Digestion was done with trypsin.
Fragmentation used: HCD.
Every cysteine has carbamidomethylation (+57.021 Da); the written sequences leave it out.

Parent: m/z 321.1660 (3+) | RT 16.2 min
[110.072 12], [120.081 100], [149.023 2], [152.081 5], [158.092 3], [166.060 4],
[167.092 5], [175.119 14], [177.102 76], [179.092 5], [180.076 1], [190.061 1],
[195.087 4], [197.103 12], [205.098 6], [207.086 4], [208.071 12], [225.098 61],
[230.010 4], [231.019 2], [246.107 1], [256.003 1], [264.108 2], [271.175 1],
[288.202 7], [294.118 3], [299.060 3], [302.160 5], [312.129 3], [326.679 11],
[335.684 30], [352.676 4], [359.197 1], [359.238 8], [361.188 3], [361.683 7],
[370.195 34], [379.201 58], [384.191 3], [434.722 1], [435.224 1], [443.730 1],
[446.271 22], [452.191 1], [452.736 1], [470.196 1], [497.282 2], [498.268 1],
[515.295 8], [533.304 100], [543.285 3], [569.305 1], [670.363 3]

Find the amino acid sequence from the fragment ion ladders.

For the precursor at m/z 321.1660 in charge state 3+, the neutral mass is 960.476 Da.

y series, C-terminal residue first, counted from water plus a proton (19.018):
y1 175.119: +156.101 = R
y2 288.202: +113.083 = L/I
y3 359.238: +71.036 = A
y4 446.271: +87.033 = S
y5 533.304: +87.033 = S
y6 670.363: +137.059 = H
The last y ion falls 291.12 short of MH+, which corresponds to a gap that may be Q + Y (this step gives no order)

From these steps alone: [291.12 Da]HSSALR. L is written for L/I.

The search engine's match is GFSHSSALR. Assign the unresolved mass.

291.12: GFS, 291.122 by calculation
Peptide mass: 960.478 Da (calculated).

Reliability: very high
Fragment ions: 175.119 y1; 288.202 y2; 359.238 y3; 446.271 y4; 533.304 y5; 670.363 y6; 335.684 y6++; 379.201 y7++; 452.736 y8++; 302.160 y8+++; 205.098 b2; 158.092 y1-NH3; 271.175 y2-NH3; 515.295 y5-H2O; 326.679 y6-H2O++; 370.195 y7-H2O++; 443.730 y8-H2O++; 177.102 a2; 197.103 internal SH-CO; 207.086 internal SH-H2O; 225.098 internal SH; 246.107 internal SSA; 294.118 internal SHS-H2O; 312.129 internal SHS; 110.072 immonium H; 120.081 immonium F